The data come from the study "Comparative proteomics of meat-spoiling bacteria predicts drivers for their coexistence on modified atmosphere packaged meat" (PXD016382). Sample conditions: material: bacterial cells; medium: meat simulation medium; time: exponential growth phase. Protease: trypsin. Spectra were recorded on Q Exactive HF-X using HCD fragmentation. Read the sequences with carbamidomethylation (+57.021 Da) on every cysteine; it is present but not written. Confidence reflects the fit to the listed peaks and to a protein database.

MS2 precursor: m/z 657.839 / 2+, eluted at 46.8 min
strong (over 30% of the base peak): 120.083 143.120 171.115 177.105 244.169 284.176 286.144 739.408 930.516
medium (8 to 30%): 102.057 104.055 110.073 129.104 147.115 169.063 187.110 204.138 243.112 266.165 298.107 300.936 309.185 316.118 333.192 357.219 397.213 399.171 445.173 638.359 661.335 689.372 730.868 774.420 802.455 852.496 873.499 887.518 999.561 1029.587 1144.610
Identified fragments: 102.057 (a1); 120.083 (F immonium); 129.104 (y1-H2O); 147.115 (y1); 169.063 (b2-H2O); 298.107 (b3-H2O); 316.118 (b3); 397.213 (y3); 445.173 (b4-H2O); 638.359 (y5); 739.408 (y6); 852.496 (y7); 999.561 (y8)
Assignment: EGEFITIQSYK
Assignment confidence: 0.90
Alternatives: none in contention
Calculated mass: 1313.6503 Da | Intensity explained: 30% | Bond coverage: 6 of 10 | Protein match: Nucleoside triphosphate/diphosphate phosphatase (CKN69_02010, A0A2R7ZYY0) | Precursor neutral mass: 1313.663 Da | Residues the ladder does not order: E1-E3, I7-Q8, S9-Y10
Probable second peptide in the scan: GLDVGAIEYIHK (2+), giving 171.115 (b2); 284.176 (y2); 286.144 (b3); 689.372 (y5); 802.455 (y6); 873.499 (y7); 930.516 (y8); 1029.587 (y9); 1144.610 (y10)